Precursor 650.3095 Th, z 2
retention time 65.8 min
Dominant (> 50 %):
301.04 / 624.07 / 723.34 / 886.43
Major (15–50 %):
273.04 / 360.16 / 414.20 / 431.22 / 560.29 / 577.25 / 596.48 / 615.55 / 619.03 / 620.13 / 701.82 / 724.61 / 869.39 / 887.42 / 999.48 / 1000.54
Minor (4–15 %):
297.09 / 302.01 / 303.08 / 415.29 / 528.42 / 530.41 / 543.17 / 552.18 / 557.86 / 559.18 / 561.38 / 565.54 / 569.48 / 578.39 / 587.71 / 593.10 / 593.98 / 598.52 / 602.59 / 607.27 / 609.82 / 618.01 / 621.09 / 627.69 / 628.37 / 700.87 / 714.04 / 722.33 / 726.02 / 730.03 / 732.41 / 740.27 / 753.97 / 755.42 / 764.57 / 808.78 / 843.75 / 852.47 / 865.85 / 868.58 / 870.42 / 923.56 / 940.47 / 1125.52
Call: (cam)-GWLYYEAGQR
Match confidence: probable
Chemical formula: C60H82N16O17; Calculated monoisotopic mass: 1298.6044 Da; Mass error: +0.0 ppm; Explained intensity: 55%; Bond coverage: 8 of 9; Protein match: Plectin (PLEC, Q15149); Residues: 4514-4523; Observed mass: 1298.604 Da
Peak identities:
| m/z | ion |
|---|---|
| 273.04 | a2 |
| 301.04 | b2 |
| 303.08 | y2 |
| 360.16 | y3 |
| 414.20 | b3 |
| 415.29 | b3 13C |
| 431.22 | y4 |
| 543.17 | y5-17 |
| 559.18 | b4-18 |
| 560.29 | y5 |
| 561.38 | y5 13C |
| 577.25 | b4 |
| 578.39 | b4 13C |
| 722.33 | b5-18 |
| 723.34 | y6 |
| 740.27 | b5 |
| 869.39 | b6 |
| 870.42 | b6 13C |
| 886.43 | y7 |
| 887.42 | y7 13C |
| 940.47 | b7 |
| 999.48 | y8 |
| 1000.54 | y8 13C |
| 1125.52 | b9 |

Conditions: Organism(s): Homo sapiens. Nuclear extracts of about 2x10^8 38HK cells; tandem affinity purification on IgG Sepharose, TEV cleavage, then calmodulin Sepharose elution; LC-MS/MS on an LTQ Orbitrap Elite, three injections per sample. The sample: strain: 38HK (HPV38 E6/E7-transformed keratinocytes); material: nuclear protein extract; extract: tandem affinity purification (IgG then calmodulin). Proteins were proteolysed with trypsin. Precursors were fragmented using CID; instrument: LTQ Orbitrap Elite. Expect fragment mass errors of up to 0.5 m/z.